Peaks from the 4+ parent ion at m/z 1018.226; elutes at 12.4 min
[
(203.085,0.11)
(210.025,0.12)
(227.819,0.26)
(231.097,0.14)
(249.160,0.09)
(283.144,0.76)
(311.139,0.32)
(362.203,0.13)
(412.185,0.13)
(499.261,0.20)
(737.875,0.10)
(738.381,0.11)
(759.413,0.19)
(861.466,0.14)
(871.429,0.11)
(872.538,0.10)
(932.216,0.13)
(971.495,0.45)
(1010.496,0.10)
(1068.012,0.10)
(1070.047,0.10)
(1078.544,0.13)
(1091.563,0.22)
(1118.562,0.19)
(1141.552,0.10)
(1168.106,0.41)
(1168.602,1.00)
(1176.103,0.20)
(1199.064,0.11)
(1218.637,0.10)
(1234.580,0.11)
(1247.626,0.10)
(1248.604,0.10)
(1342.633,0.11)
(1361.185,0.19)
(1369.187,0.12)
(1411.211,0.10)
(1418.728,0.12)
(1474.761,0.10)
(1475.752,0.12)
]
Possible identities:
  FYTEEGNFDM[Oxidation]VGNNTPVFFVRDPMKFPDFIHSQK	90%
Modified residues: oxidation on M10
Chemical formula: C187H265N45O54S2
Share of listed intensity explained: 63%
Bond coverage: 12 of 33
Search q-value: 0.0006
Neutral mass: 4068.875 Da
Peaks accounted for: {"231.097": "int TE", "283.144": "a2", "311.139": "b2", "362.203": "y3", "412.185": "b3", "499.261": "y4", "737.875": "y12²⁺", "738.381": "y12²⁺ isotope", "759.413": "y6", "971.495": "y8", "1070.047": "y17²⁺", "1118.562": "y9", "1168.106": "y19²⁺", "1168.602": "y19²⁺ isotope", "1218.637": "y20²⁺", "1361.185": "y23²⁺", "1474.761": "y12", "1475.752": "y12 isotope"}

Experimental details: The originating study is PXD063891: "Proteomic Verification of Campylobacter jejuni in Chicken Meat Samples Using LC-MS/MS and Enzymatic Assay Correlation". Colonies lysed in urea or SDS loading buffer with heat, short SDS-PAGE stacking into one band, in-gel trypsin digestion, desalting; nanoLC C18 20-min gradient, Orbitrap Exploris 240 positive mode DDA. Sample conditions: material: bacterial colonies isolated from retail chicken meat; medium: selective agar, microaerobic, 37 °C; extract: whole-cell lysate, in-gel trypsin digest. Proteolysis: trypsin. MS instrument: Orbitrap Exploris 240.